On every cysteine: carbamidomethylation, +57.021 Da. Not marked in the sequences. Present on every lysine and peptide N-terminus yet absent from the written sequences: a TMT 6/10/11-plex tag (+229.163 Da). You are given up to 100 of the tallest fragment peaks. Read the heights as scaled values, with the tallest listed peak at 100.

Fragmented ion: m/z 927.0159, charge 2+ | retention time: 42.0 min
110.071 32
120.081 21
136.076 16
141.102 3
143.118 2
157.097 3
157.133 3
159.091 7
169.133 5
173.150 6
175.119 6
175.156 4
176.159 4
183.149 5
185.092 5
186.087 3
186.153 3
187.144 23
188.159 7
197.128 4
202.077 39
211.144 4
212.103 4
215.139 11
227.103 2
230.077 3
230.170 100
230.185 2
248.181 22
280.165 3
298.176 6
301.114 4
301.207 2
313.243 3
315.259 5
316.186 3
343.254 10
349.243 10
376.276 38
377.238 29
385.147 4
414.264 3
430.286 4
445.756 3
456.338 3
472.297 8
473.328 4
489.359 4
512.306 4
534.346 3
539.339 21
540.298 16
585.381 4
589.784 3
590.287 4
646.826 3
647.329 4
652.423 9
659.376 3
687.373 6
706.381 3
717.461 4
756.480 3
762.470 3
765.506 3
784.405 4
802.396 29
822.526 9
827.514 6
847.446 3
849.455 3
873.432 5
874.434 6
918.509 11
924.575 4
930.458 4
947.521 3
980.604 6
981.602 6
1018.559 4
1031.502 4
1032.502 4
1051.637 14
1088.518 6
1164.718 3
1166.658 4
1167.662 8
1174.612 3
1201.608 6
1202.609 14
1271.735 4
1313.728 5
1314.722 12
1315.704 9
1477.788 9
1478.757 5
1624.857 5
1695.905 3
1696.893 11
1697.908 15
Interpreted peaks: {"immonium F": 120.081, "immonium Y": 136.076, "intact tag": 230.170, "a1+": 349.243, "y1+": 376.276, "b1+": 377.238, "a2+": 512.306, "y2+": 539.339, "b2+": 540.298, "y3+": 652.423, "a3+": 659.376, "b3+": 687.373, "y4+": 765.506, "b4+": 802.396, "y5+": 822.526, "b5+": 873.432, "b5+ isotope": 874.434, "parent-NH3++": 918.509, "b6+": 930.458, "y7+": 980.604, "y7+ isotope": 981.602, "b7+": 1031.502, "b7+ isotope": 1032.502, "y8+": 1051.637, "b8+": 1088.518, "y9+": 1166.658, "b9+": 1201.608, "y10+": 1313.728}
Call: FYFDAGTGLLYK 99%
PTMs: only the fixed ones
Calculated mass: 1852.0177 Da
Cleavages seen: 11 of 11
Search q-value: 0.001
Protein match: DUF4292 domain-containing protein (EU348_05575, A0A411DJZ7)
Protein positions: 164-175
Neutral mass: 1852.017 Da
Stretches of unproven order: none

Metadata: Origin (species): Chryseobacterium sp. P567. A doxycycline-degrading bacterium, Chryseobacterium sp. WX1, was studied to understand the molecular basis of doxycycline degradation. Cells were grown in triplicate in degradation medium with or without doxycycline (50 mg/L) for 24 h, and proteomes were compared by TMT-labelled quantitative proteomics, with the pooled TMT sample fractionated into 14 runs. Digest: trypsin. Fragmentation by HCD; spectra measured on Orbitrap Exploris 480.